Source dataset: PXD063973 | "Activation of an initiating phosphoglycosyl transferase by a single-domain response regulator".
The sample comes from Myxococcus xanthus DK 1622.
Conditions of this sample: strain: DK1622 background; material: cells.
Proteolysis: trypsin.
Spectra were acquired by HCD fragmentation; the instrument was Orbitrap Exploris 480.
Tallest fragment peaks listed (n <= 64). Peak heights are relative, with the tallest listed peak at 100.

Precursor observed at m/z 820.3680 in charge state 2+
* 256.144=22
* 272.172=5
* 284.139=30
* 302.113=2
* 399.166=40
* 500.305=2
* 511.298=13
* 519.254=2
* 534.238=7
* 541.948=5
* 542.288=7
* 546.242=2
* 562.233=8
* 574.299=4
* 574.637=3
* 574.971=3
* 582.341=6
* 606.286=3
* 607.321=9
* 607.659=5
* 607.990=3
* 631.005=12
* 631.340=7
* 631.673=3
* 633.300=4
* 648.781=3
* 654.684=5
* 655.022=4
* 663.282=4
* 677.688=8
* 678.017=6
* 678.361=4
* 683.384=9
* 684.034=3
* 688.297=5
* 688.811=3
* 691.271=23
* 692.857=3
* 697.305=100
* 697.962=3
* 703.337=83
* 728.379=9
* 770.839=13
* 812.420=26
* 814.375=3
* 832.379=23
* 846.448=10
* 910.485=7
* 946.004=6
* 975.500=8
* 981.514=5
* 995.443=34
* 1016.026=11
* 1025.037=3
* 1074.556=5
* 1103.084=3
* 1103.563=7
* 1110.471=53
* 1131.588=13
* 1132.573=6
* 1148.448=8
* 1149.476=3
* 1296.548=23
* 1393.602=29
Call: VFPWDYEPSTGDAR (prob. 90%)
Theoretical neutral mass: 1638.7314 Da | Mass error: -6.1 ppm | Backbone bonds with an ion: 9 of 13 | Species: Myxococcus xanthus
Annotated peaks: int PW-CO at 256.14, int PW at 284.14, int WD at 302.11, int PWD at 399.17, y5 at 519.25, int PWDY at 562.23, y6 at 606.29, y11²⁺ at 648.78, y12-H2O²⁺ at 688.30, int PWDYE at 691.27, y12²⁺ at 697.31, y7 at 703.34, y13²⁺ at 770.84, y8-H2O at 814.38, y8 at 832.38, y9 at 995.44, y10 at 1110.47, y11 at 1296.55, y12 at 1393.60